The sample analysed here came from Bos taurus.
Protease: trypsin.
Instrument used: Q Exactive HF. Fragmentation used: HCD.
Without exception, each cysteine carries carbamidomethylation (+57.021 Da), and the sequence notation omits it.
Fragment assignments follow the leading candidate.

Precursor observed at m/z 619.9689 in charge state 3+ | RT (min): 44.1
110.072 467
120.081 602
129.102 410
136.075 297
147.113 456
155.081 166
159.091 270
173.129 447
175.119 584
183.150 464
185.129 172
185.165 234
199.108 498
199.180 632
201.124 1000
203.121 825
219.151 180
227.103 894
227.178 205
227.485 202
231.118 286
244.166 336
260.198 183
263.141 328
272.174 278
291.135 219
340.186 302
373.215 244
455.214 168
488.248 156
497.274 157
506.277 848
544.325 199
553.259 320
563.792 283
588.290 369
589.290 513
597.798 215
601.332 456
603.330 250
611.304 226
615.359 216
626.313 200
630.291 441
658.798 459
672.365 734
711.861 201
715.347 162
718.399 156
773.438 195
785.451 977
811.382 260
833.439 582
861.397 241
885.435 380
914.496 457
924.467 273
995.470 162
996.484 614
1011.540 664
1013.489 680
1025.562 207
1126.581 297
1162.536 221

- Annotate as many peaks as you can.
  - y1, 175.119
- y4, 588.290
- y7, 861.397
- y9++, 553.259
- y10, 1162.536
- y11++, 630.291
- y12++, 658.798
- y13++, 715.347
- b2, 231.118
- a2, 203.121
- imm. H, 110.072
- imm. F, 120.081

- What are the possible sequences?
  MVTPLGPGPFSADHEFR (confident, 99%)
Likely also present: DLPELALDTPR (2+), giving y2 272.174, b4 455.214, y4 488.248, y5 601.332, y6 672.365, y7 785.451, y8 914.496